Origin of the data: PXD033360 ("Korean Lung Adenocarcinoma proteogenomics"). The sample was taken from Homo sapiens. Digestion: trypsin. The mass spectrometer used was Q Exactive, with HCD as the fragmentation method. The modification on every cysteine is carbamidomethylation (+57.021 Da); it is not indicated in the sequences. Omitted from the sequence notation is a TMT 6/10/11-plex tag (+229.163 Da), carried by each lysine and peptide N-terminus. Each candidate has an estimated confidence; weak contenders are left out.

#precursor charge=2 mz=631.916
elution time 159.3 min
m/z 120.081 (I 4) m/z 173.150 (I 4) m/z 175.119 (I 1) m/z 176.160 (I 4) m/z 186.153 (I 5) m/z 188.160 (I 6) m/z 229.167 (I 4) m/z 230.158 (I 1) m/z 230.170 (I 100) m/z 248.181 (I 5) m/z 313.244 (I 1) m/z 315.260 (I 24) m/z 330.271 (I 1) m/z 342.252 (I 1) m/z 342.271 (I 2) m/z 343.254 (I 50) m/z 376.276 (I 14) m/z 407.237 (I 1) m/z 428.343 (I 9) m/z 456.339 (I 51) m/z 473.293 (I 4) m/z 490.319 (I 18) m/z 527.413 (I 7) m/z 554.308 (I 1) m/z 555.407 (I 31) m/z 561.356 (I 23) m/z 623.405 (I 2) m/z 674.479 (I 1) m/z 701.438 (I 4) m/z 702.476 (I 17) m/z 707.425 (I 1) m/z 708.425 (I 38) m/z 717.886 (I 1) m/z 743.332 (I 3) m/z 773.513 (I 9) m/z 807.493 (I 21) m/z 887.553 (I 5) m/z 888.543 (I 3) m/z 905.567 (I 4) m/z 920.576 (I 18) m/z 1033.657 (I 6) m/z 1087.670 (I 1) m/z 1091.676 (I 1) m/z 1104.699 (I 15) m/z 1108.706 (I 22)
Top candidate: LLVFANK, probable; LIVFANK, unlikely
Leucine and isoleucine cannot be told apart here.
Chemical formula: C55[13C]8H105N11[15N]2O13
Theoretical neutral mass: 1261.8164 Da
Intensity explained: 82%
Backbone bonds with an ion: 6 of 6
Observed mass: 1261.817 Da
Termini: one end was not made by the enzyme
Identified fragments for the first candidate:
m/z 120.081 (I 4) [imm F] m/z 173.150 (I 4) [none] m/z 175.119 (I 1) [none] m/z 176.160 (I 4) [none] m/z 186.153 (I 5) [none] m/z 188.160 (I 6) [none] m/z 229.167 (I 4) [none] m/z 230.158 (I 1) [none] m/z 230.170 (I 100) [intact tag] m/z 248.181 (I 5) [none] m/z 313.244 (I 1) [none] m/z 315.260 (I 24) [a1] m/z 330.271 (I 1) [none] m/z 342.252 (I 1) [none] m/z 342.271 (I 2) [none] m/z 343.254 (I 50) [b1] m/z 376.276 (I 14) [y1] m/z 407.237 (I 1) [none] m/z 428.343 (I 9) [a2] m/z 456.339 (I 51) [b2] m/z 473.293 (I 4) [y2-NH3] m/z 490.319 (I 18) [y2] m/z 527.413 (I 7) [a3] m/z 554.308 (I 1) [none] m/z 555.407 (I 31) [b3] m/z 561.356 (I 23) [y3] m/z 623.405 (I 2) [p-NH3++] m/z 674.479 (I 1) [a4] m/z 701.438 (I 4) [none] m/z 702.476 (I 17) [b4] m/z 707.425 (I 1) [none] m/z 708.425 (I 38) [y4] m/z 717.886 (I 1) [none] m/z 743.332 (I 3) [none] m/z 773.513 (I 9) [b5] m/z 807.493 (I 21) [y5] m/z 887.553 (I 5) [b6] m/z 888.543 (I 3) [none] m/z 905.567 (I 4) [none] m/z 920.576 (I 18) [y6] m/z 1033.657 (I 6) [none] m/z 1087.670 (I 1) [none] m/z 1091.676 (I 1) [none] m/z 1104.699 (I 15) [none] m/z 1108.706 (I 22) [none]